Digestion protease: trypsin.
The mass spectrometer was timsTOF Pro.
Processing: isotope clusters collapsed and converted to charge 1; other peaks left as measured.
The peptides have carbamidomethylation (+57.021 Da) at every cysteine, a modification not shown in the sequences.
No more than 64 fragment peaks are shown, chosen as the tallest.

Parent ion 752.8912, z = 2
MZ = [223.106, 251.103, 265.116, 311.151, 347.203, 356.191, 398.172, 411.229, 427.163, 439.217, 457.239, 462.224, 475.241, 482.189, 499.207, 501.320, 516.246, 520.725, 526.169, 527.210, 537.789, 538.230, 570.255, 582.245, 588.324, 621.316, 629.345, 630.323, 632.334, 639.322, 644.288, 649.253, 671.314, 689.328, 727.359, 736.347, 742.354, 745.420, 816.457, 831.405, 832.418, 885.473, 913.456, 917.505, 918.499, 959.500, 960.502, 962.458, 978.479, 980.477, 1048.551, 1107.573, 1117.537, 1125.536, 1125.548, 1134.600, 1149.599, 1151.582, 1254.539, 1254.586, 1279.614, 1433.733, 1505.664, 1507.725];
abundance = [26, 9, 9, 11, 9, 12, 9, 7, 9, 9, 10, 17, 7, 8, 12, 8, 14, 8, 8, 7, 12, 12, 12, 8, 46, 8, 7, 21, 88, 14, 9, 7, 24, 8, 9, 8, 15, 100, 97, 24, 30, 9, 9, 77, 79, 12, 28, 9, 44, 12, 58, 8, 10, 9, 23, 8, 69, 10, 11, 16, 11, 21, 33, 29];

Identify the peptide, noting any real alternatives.
GGLQTMTALGIDTAR
ID confidence: 0.99
Competing matches: none

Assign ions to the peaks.
347.203 y3, 356.191 b4, 457.239 b5, 462.224 y4, 630.323 y12-H2O^2, 632.334 y6, 639.322 y12^2, 671.314 b7-H2O, 689.328 b7, 742.354 b8-H2O, 745.420 y7, 816.457 y8, 913.456 b10-NH3, 917.505 y9, 1048.551 y10, 1149.599 y11

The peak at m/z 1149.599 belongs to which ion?
The identity of the m/z 1149.599 peak is y11: the last 11 residues (TMTALGIDTAR), charge 1+.